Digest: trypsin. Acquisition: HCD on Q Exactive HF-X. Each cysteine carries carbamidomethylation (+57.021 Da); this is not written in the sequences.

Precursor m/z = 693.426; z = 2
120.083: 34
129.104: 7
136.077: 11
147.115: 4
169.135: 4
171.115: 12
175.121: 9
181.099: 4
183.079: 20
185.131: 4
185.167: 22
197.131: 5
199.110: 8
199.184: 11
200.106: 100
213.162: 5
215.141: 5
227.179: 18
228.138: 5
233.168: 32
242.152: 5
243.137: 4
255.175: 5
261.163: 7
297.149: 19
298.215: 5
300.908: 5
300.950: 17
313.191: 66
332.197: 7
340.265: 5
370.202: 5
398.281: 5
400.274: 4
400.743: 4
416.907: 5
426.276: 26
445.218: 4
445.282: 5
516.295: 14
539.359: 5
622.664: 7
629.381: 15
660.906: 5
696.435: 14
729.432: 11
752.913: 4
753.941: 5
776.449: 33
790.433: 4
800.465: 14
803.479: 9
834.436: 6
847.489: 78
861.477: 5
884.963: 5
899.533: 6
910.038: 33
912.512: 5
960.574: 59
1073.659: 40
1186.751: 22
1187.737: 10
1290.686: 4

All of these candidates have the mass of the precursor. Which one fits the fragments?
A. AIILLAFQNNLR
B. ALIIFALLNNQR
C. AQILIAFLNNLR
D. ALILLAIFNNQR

AQILIAFLNNLR, candidate C.

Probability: 99%
What each peak is:
- b2, 200.106
- y7, 847.489
- b3, 313.191
- y8, 960.574
- y9, 1073.659
- immonium F, 120.083
- y6, 776.449
- int FL-CO, 233.168
- b4, 426.276
- y10, 1186.751
- b2-NH3, 183.079
- int IL, 227.179
- y5, 629.381
- y4, 516.295
- int IL-CO, 199.184
- y1, 175.121
- int FL, 261.163
- int LIA, 298.215
- int ILI, 340.265
- int LN, 228.138
- int QI, 242.152
- b5, 539.359
- a4, 398.281
- int IA, 185.131